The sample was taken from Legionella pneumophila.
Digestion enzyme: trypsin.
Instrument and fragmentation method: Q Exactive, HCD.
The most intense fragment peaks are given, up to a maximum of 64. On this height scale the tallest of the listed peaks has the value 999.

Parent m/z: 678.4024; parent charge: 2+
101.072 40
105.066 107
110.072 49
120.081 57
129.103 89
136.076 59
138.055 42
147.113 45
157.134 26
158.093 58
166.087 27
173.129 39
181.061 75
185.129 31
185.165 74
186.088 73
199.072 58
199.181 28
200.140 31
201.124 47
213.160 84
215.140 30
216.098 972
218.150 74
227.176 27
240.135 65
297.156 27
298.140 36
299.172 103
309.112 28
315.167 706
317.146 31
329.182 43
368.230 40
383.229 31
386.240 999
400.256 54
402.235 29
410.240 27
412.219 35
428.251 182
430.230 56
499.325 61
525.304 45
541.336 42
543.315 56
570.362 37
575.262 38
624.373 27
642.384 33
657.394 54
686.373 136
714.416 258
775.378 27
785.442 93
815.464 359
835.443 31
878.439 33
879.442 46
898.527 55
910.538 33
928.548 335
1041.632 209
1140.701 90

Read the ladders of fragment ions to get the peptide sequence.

The neutral mass calculated from the precursor m/z 678.4024 and charge 2+ is 1354.790 Da.

y series, C-terminal end first, starting from the mass of water plus a proton (19.018):
y1 147.113: +128.095 = K
y2 218.150: +71.037 = A
y4 386.240: +168.090 = a gap that fits A + P (order open)
y5 499.325: +113.085 = L/I
y6 570.362: +71.037 = A
y7 657.394: +87.032 = S
y8 714.416: +57.022 = G
y9 815.464: +101.048 = T
y10 928.548: +113.084 = L/I
y11 1041.632: +113.084 = L/I
y12 1140.701: +99.069 = V
Difference between MH+ and the last y ion: 215.10 = a gap that fits N + T, or Q + S (order open)

Start at 1.007 (a proton) and follow the b series from the N-terminus:
b2 216.098: +215.091 = a gap that fits N + T, or Q + S (order open)
b3 315.167: +99.069 = V
b4 428.251: +113.084 = L/I
b5 541.336: +113.085 = L/I
b6 642.384: +101.048 = T

What the steps support is <215.091>VLLTGSAL<168.090>AK; they leave the rest open. L stands for leucine or isoleucine, which have the same mass.

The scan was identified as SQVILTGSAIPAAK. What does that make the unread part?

215.091 Da is SQ, whose residues add up to 215.091.
168.090 Da is PA, whose residues add up to 168.090.
Calculated mass 1354.782 Da; observed 1354.790 Da.

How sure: very strong, 99%
Fragment ions:
147.113: y1
218.150: y2
386.240: y4
499.325: y5
570.362: y6
657.394: y7
714.416: y8
815.464: y9
928.548: y10
1041.632: y11
1140.701: y12
216.098: b2
315.167: b3
428.251: b4
541.336: b5
642.384: b6
129.103: y1-H2O
200.140: y2-H2O
201.124: y2-NH3
368.230: y4-H2O
910.538: y10-H2O
199.072: b2-NH3
297.156: b3-H2O
298.140: b3-NH3
410.240: b4-H2O
624.373: b6-H2O
400.256: a4
157.134: internal AI-CO
185.129: internal AI
185.165: internal VI-CO
199.181: internal IL-CO
213.160: internal VI
215.140: internal LT
227.176: internal IL
240.135: internal PAA
317.146: internal TGSA
329.182: internal GSAI
101.072: imm. Q